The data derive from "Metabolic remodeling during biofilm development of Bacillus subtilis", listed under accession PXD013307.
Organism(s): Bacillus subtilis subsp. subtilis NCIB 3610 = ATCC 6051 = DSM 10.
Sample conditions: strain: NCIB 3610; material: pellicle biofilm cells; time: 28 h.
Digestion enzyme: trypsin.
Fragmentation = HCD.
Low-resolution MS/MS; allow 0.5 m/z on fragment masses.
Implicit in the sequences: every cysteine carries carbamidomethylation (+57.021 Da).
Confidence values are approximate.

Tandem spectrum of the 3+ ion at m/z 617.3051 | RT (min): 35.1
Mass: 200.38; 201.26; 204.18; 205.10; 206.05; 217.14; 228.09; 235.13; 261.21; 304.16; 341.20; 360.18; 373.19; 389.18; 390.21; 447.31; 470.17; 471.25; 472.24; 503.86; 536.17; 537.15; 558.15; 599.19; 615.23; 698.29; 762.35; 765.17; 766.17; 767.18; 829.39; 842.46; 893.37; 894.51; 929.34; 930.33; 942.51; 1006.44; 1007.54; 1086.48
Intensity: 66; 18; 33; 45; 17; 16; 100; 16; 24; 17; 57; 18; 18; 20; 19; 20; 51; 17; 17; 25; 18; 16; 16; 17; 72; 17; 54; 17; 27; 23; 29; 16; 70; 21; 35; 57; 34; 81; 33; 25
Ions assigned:
373.19: y3
470.17: y4
471.25: y4 iso1
472.24: a4
842.46: y7
Top hit: NEQQFITFDEKPPEK
Estimated confidence: 0.60
Other contenders: other (confidence 0.40)
Neutral mass: 1848.893 Da